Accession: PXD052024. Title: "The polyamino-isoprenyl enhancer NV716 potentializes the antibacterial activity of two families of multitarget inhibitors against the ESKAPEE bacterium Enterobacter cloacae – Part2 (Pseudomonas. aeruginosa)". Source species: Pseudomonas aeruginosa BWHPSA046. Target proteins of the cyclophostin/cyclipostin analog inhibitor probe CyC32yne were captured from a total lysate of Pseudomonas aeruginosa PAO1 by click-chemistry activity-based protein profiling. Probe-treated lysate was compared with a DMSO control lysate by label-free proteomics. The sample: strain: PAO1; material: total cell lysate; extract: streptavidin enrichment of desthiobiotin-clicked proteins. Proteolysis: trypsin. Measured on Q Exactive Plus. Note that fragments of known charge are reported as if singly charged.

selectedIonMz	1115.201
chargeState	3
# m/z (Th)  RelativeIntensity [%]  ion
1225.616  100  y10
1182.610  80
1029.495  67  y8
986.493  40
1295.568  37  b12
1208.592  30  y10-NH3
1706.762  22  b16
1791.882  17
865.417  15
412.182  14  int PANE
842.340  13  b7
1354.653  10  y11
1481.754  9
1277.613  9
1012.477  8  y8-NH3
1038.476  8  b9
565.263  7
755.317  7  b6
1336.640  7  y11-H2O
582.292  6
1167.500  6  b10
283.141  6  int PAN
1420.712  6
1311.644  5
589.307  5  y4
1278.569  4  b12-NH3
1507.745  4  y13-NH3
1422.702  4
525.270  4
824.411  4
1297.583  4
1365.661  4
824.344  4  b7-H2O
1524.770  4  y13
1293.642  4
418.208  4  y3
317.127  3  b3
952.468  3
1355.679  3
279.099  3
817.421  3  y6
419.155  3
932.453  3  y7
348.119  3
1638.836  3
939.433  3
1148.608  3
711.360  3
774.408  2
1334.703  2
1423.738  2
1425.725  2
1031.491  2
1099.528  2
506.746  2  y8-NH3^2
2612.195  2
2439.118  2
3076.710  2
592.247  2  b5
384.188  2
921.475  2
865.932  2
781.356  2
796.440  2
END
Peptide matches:
1. VGC(+57.02)FQYSPVEGAPANELGLEPVPDEVK(+43.01)QDR (prob. 90%)
Mods: carbamidomethylation on C3 and carbamylation on K27; Chemical formula: C145H223N39O50S; Share of listed intensity explained: 58%; Backbone bonds with an ion: 16 of 29; Species: Pseudomonas aeruginosa; Neutral mass: 3342.581 Da; Stretches of unproven order: V1-C3, F4-Q5, P8-V9, G11-A12, P13-E16, G18-L19, P21-V22, E25-V26, Q28-R30